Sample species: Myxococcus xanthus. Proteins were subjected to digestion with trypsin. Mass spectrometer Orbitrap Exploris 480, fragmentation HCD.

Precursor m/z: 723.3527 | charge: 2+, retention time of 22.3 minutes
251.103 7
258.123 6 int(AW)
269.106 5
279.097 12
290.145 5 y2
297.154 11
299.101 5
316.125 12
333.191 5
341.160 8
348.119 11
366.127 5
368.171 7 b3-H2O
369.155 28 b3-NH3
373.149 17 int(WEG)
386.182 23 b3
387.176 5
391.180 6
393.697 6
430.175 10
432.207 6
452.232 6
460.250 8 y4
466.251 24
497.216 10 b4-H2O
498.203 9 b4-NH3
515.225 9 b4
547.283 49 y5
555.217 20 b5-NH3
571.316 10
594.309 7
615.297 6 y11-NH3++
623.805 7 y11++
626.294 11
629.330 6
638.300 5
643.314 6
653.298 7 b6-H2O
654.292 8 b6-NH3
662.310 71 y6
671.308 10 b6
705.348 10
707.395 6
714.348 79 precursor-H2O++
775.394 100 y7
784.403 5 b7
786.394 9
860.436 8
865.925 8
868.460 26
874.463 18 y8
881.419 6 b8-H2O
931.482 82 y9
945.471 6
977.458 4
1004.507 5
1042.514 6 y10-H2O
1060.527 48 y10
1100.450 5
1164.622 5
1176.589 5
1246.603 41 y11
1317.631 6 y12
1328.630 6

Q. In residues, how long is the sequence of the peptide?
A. Residues: 13.

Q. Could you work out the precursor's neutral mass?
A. Computed: 1444.691 Da. Method: (m/z − 1.00728) × 2.

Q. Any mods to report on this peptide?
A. Yes, this peptide carries deamidation on N8.

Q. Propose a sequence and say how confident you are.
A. QAWEGVLN[+0.9840]SAVDR, confident, 99%

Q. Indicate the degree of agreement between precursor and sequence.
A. Compared with the calculated m/z (723.3546), the error amounts to -2.6 ppm.

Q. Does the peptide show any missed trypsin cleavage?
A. No missed cleavages.

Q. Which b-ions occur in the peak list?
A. b3, b4, b6 and b7.